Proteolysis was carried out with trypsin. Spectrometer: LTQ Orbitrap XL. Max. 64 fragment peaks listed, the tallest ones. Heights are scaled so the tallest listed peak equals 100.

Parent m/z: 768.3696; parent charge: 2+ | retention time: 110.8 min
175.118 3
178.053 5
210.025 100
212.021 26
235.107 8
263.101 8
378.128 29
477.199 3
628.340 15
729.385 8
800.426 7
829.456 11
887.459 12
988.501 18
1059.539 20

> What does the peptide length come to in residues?
Its length is 14 residues.

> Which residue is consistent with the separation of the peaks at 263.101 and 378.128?
With a residue mass of 115.027, aspartate (D) matches the gap of 115.027.

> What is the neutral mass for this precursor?
1534.725 Da, where the mass equals 2 times (m/z − 1.00728).

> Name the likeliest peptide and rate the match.
DFDVATSATPEQVR
P(correct): 0.99

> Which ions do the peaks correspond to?
175.118 (y1) | 235.107 (a2) | 263.101 (b2) | 378.128 (b3) | 477.199 (b4) | 628.340 (y5) | 729.385 (y6) | 800.426 (y7) | 887.459 (y8) | 988.501 (y9) | 1059.539 (y10)

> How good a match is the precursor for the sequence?
We calculate m/z 768.3705, so the error is -1.1 ppm.